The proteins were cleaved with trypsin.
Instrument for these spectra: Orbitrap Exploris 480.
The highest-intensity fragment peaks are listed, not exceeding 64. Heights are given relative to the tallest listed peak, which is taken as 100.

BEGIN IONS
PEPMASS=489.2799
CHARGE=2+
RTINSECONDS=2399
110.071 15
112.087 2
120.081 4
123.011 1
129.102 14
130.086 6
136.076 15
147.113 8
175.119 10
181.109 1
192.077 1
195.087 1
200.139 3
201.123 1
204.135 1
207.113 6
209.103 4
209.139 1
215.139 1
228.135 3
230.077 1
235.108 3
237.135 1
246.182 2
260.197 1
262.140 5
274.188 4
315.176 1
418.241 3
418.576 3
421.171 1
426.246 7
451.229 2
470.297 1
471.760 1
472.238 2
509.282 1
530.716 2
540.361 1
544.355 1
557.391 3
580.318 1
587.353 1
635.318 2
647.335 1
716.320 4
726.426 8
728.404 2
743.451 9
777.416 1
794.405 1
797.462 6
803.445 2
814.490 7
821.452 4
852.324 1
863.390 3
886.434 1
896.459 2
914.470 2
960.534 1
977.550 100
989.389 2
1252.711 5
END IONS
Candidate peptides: {"YAGEIIRR": 0.98}
Chemical formula: C43H72N14O12; Share of listed intensity explained: 56%; Precursor neutral mass: 976.545 Da; Residues whose order the peaks leave open: G3-E4
Peak identities: imm(R-NH3) 112.087 | imm(Y) 136.076 | y1 175.119 | a2 207.113 | b2 235.108 | b4 421.171 | y4-NH3 540.361 | y4 557.391 | b6 647.335 | y6-NH3 726.426 | y6 743.451 | y7-NH3 797.462 | b7 803.445 | y7 814.490 | prec 977.550